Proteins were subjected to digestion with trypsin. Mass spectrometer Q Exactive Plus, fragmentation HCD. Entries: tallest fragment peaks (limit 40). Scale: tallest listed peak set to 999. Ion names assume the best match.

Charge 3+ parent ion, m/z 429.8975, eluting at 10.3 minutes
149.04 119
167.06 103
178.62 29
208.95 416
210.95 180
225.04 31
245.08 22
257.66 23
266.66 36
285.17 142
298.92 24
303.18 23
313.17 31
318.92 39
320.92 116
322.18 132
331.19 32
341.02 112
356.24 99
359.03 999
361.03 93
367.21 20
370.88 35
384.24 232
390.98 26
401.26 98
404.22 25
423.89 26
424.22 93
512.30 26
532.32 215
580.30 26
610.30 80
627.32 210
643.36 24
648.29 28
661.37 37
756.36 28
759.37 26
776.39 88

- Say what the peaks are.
  257.66: y4-H2O++ | 266.66: y4++ | 285.17: b2 | 322.18: y5-H2O++ | 331.19: y5++ | 356.24: a3 | 367.21: b3-NH3 | 384.24: b3 | 423.89: precursor-H2O+++ | 424.22: precursor-NH3+++ | 512.30: b4 | 532.32: y4 | 610.30: b5-NH3 | 627.32: b5 | 643.36: y5-H2O | 661.37: y5 | 756.36: b6 | 759.37: y6-NH3 | 776.39: y6

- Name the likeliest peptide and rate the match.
  RQVQDETQRK, very strong

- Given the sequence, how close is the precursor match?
  Error in ppm: +1.2 (calculated m/z 429.8970).